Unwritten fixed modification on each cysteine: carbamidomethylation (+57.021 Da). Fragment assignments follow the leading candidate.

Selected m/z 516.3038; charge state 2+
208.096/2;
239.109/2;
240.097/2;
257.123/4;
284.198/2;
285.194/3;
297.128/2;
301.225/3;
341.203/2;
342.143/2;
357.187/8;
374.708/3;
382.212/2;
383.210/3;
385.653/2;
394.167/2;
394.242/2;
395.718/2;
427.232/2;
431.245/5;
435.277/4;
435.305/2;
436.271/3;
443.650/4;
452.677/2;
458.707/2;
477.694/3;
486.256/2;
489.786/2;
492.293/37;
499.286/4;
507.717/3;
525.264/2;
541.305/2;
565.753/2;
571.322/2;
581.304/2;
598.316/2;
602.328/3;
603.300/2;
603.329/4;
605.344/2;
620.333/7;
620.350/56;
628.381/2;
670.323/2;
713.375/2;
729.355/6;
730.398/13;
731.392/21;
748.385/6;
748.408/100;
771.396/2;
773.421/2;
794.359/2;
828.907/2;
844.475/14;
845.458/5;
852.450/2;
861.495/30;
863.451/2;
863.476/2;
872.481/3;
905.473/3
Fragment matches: 435.28 (y3) | 492.29 (y4) | 620.35 (y5) | 748.41 (y6) | 374.71 (y6++) | 861.50 (y7) | 431.25 (y7++) | 284.20 (b3) | 603.33 (y5-NH3) | 731.39 (y6-NH3) | 844.48 (y7-NH3) | 394.24 (b4-H2O) | 257.12 (int QQ) | 427.23 (int IQQG)
Candidate sequences: {"GLIQQGLFR": "confident"}
Mods: none
Mass error: +0.7 ppm
Bond coverage: 5 of 8
From protein: DNA-binding transcriptional regulator NtrC (ntrC, A0A0H3C8A1)
Position in protein: 281-289
Residues whose order the peaks leave open: G1-L2, L7-R9

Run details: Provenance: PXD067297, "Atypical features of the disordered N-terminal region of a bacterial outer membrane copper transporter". The sample was prepared from Caulobacter vibrioides NA1000. Recorded for this sample: strain: NA1000; medium: PYE. The proteins underwent trypsin digestion. Analysis was carried out on timsTOF Pro.